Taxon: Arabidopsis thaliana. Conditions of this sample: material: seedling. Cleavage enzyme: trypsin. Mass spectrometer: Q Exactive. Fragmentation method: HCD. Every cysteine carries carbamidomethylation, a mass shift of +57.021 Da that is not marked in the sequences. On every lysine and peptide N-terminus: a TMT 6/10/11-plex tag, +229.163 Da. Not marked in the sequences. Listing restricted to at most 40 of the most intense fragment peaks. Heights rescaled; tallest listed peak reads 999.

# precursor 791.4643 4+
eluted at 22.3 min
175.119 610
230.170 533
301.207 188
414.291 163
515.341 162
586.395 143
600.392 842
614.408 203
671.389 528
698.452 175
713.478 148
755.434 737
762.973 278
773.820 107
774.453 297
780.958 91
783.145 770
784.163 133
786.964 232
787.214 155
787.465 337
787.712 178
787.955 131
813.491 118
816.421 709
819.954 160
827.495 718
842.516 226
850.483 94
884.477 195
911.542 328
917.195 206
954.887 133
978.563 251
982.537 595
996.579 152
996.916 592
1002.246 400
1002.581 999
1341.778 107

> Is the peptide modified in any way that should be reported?
Negative.

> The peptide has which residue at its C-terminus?
Arginine, written R.

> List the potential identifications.
ALTVVEKPVEEPAPAKPASASLDR
Reliability: 99%

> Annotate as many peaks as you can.
175.119: y1, 230.170: tag ion, 301.207: b1, 414.291: b2, 515.341: b3, 600.392: b7++, 614.408: b4, 671.389: y11++, 698.452: b9++, 713.478: b5, 755.434: y13++, 762.973: b10++, 774.453: y18+++, 783.145: b16+++, 786.964: parent-H2O++++, 787.214: parent-NH3++++, 787.465: parent-NH3++++ 13C, 787.712: parent-NH3++++ 13C2, 816.421: y8, 819.954: y14++, 827.495: b11++, 842.516: b6, 850.483: y20+++, 884.477: y15++, 911.542: b13++, 917.195: y22+++, 954.887: y23+++, 982.537: y17++, 996.916: b23+++, 1341.778: y11

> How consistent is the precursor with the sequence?
The computed m/z is 791.4640; the error is therefore +0.4 ppm.

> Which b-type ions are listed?
b1, b2, b3, b4, b5, b6, b7, b9, b10, b11, b13, b16 and b23.